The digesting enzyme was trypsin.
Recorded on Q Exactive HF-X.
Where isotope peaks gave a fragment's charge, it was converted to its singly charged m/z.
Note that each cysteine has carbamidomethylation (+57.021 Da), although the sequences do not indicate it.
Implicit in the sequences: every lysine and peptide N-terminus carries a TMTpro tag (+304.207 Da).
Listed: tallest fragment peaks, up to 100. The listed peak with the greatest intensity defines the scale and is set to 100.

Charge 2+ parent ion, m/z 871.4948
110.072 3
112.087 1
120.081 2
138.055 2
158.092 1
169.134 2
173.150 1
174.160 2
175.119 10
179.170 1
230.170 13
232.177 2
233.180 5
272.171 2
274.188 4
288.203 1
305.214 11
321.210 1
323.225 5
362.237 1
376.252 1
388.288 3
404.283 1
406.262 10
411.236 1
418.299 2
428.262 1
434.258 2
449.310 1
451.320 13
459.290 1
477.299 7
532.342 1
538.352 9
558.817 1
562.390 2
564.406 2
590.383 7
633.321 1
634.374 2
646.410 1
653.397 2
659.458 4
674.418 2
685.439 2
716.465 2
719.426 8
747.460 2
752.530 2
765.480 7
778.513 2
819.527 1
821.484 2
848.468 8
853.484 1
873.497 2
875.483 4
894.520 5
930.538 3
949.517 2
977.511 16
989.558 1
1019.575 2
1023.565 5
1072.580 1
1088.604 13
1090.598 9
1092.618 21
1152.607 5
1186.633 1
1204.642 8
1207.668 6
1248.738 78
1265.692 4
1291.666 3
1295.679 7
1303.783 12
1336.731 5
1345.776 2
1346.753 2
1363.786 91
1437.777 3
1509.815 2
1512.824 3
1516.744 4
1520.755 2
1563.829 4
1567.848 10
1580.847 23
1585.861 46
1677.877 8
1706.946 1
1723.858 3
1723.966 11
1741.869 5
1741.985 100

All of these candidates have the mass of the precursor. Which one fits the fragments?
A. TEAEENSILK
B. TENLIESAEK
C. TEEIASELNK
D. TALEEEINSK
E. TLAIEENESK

D, that is, TALEEEINSK.

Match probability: 0.99
Ion assignments: whole tag = 305.21; b1 = 406.26; y1 = 451.32; b2-H2O = 459.29; b2 = 477.30; y2 = 538.35; a3 = 562.39; b3 = 590.38; b4 = 719.43; y4 = 765.48; b5 = 848.47; y5 = 894.52; a6 = 949.52; b6 = 977.51; y6 = 1023.57; b7-H2O = 1072.58; b7 = 1090.60; y7 = 1152.61; b8-H2O = 1186.63; b8 = 1204.64; y8 = 1265.69; b9 = 1291.67; y9 = 1336.73; p = 1741.99